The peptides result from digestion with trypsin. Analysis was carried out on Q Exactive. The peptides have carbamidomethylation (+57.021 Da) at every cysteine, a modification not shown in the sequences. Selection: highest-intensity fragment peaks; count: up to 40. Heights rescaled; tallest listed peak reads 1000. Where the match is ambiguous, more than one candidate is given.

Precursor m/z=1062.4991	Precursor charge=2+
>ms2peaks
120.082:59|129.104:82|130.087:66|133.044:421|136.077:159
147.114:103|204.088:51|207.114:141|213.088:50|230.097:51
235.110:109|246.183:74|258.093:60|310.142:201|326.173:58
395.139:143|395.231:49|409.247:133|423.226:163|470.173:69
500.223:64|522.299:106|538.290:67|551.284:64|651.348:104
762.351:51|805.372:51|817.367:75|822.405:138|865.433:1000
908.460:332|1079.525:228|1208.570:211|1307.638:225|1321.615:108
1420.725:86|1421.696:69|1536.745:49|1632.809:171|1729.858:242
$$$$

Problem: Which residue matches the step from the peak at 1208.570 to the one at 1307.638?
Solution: Gap of 99.068 observed, consistent with residue mass 99.068 for valine (V).

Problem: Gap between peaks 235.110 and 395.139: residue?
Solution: Between the peaks lies a gap of 160.029, matching cysteine (C) with carbamidomethylation, for which the residue mass is 160.031.

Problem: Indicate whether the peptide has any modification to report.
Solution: No, none.

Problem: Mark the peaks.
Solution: 147.114: y1 +K | 246.183: y2 +V | 409.247: y3 +Y | 538.290: y4 +E | 908.460: y7 +PCL | 1079.525: y9 +GN | 1208.570: y10 +E | 1307.638: y11 +V | 1420.725: y12 +I | 1632.809: y14 +PD | 1729.858: y15 +P | 865.433: y15^2 | 235.110: b2 +AY | 395.139: b3 +C | 817.367: b7 | 129.104: y1-H2O | 130.087: y1-NH3 | 207.114: a2 | 213.088: int(PD) | 230.097: int(CP-CO) | 258.093: int(CP) | 310.142: int(PPD) | 326.173: int(PDI) | 423.226: int(PPDI) | 470.173: int(CPPD) | 500.223: int(PCLE) | 522.299: int(PPDIV) | 762.351: int(PCLEYV) | 133.044: imm(C(cam)) | 136.077: imm(Y)

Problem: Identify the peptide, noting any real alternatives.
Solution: AYCPPDIVEGNPCLEYVK
Certainty: confident
Could also be: none close

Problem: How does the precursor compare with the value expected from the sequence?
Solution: m/z (calc) = 1062.4925; error = +6.3 ppm.